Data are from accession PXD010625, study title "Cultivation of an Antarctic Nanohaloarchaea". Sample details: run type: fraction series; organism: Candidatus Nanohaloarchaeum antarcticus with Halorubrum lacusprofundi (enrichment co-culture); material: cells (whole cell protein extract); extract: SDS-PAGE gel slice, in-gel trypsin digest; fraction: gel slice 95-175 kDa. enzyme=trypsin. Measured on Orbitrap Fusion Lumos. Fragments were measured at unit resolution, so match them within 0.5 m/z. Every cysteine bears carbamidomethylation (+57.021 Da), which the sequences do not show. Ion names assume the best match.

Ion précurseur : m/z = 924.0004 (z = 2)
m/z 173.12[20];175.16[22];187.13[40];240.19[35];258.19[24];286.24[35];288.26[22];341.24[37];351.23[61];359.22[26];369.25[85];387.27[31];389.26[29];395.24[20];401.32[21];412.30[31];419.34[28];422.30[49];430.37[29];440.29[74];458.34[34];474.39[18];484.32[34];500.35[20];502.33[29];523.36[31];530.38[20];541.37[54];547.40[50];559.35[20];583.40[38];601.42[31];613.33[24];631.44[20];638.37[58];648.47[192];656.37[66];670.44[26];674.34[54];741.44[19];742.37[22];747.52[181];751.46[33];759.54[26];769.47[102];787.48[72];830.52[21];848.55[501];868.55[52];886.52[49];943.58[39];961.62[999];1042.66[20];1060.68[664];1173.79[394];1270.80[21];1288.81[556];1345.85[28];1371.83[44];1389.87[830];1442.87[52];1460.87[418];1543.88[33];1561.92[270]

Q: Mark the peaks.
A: 175.16 -> y1+ +R, 288.26 -> y2+ +L, 419.34 -> y3+ +M, 547.40 -> y4+ +Q, 648.47 -> y5+ +T, 747.52 -> y6+ +V, 848.55 -> y7+ +T, 961.62 -> y8+ +L, 1060.68 -> y9+ +V, 1173.79 -> y10+ +L, 1288.81 -> y11+ +D, 1389.87 -> y12+ +T, 1460.87 -> y13+ +A, 1561.92 -> y14+ +T, 187.13 -> b2+ +EG, 286.24 -> b3+ +V, 387.27 -> b4+ +T, 458.34 -> b5+ +A, 559.35 -> b6+ +T, 674.34 -> b7+ +D, 787.48 -> b8+ +L, 886.52 -> b9+ +V, 401.32 -> y3-H2O+, 530.38 -> y4-NH3+, 631.44 -> y5-NH3+, 830.52 -> y7-H2O+, 943.58 -> y8-H2O+, 1042.66 -> y9-H2O+, 1270.80 -> y11-H2O+, 1371.83 -> y12-H2O+, 1442.87 -> y13-H2O+, 1543.88 -> y14-H2O+, 369.25 -> b4-H2O+, 440.29 -> b5-H2O+, 541.37 -> b6-H2O+, 656.37 -> b7-H2O+, 769.47 -> b8-H2O+, 868.55 -> b9-H2O+, 258.19 -> a3+, 359.22 -> a4+, 430.37 -> a5+, 759.54 -> a8+

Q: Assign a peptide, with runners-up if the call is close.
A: {"EGVTATDLVLTVTQMLR": "very strong"}

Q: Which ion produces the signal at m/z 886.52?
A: m/z 886.52 = b9+; the first 9 residues (EGVTATDLV), charge 1+.

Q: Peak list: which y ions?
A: y1, y2, y3, y4, y5, y6, y7, y8, y9, y10, y11, y12, y13 and y14.